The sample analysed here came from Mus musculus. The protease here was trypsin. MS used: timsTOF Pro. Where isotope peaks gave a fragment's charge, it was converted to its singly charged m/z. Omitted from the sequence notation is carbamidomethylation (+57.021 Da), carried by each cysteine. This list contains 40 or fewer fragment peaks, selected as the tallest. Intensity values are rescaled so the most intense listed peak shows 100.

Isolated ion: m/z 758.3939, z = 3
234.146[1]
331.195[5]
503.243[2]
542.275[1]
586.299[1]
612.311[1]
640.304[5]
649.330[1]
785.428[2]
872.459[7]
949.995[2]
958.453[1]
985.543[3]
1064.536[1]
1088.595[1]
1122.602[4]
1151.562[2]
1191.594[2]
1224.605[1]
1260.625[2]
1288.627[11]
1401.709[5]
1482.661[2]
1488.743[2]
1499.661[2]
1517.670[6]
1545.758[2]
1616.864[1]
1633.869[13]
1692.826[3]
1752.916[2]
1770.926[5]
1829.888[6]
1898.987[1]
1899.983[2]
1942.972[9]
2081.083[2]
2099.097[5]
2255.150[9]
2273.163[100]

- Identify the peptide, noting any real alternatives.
  SSSIQHPETALHISGFHLPSK [secure]

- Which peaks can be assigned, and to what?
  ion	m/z
y2	234.146
y3	331.195
b5	503.243
a6	612.311
b6	640.304
int(PETALH)	649.330
y7	785.428
y8	872.459
y17^2+	949.995
y9	985.543
y10	1122.602
b11	1151.562
a12	1260.625
b12	1288.627
b13	1401.709
b14	1488.743
b15	1545.758
y15	1633.869
b16	1692.826
y16-18	1752.916
y16	1770.926
b17	1829.888
y17	1898.987
y17 M+1	1899.983
b18	1942.972
y19-18	2081.083
y19	2099.097
precursor	2273.163

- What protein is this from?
  RNA-binding protein NOB1 (Nob1, Q8BW10), residues 113 to 133.

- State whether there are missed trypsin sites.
  No missed cleavages.